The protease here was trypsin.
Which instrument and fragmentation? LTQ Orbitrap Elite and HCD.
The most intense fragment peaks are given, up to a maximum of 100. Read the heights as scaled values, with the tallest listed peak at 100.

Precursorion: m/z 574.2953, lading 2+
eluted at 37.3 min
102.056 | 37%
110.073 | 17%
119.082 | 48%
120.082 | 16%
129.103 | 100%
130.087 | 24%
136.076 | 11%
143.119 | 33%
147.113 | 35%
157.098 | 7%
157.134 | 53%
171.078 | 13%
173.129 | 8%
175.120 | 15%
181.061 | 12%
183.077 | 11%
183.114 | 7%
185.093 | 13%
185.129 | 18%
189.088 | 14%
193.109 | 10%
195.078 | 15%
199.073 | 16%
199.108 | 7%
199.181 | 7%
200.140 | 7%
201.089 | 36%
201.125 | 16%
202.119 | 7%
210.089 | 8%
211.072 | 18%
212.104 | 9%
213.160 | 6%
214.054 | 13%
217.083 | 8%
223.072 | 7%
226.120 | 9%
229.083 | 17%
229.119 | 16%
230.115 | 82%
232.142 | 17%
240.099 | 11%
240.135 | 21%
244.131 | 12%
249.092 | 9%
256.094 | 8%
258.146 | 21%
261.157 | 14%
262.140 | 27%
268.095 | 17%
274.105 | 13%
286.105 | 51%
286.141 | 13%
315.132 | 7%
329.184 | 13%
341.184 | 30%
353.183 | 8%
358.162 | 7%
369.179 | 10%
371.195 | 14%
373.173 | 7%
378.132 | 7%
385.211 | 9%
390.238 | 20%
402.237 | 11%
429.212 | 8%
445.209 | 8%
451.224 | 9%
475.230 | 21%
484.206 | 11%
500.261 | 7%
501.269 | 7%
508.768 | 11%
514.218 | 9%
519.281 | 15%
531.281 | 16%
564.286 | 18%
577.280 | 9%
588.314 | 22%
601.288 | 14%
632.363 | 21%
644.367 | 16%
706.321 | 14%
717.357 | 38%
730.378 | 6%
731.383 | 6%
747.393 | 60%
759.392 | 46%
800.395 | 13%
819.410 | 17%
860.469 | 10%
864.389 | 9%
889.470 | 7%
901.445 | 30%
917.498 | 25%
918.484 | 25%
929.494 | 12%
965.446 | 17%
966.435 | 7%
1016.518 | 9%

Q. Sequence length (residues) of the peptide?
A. Its length is 10 residues.

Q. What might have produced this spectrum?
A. TQVIEANMNK, probability 99%

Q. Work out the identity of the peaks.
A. 102.056 -> immonium E | 129.103 -> y1-H2O | 130.087 -> y1-NH3 | 147.113 -> y1 | 202.119 -> a2 | 212.104 -> b2-H2O | 230.115 -> b2 | 244.131 -> y2-NH3 | 261.157 -> y2 | 329.184 -> b3 | 451.224 -> y8-NH3++ | 577.280 -> y5 | 706.321 -> y6 | 819.410 -> y7 | 901.445 -> y8-NH3 | 918.484 -> y8

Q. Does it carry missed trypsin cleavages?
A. Zero.

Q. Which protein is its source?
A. Small ribosomal subunit protein mS23 (RSM25, Q5AQ57), residues 235 to 244.

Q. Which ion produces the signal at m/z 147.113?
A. mz=147.113; ion=y1; description=the last residue (K), charge 1+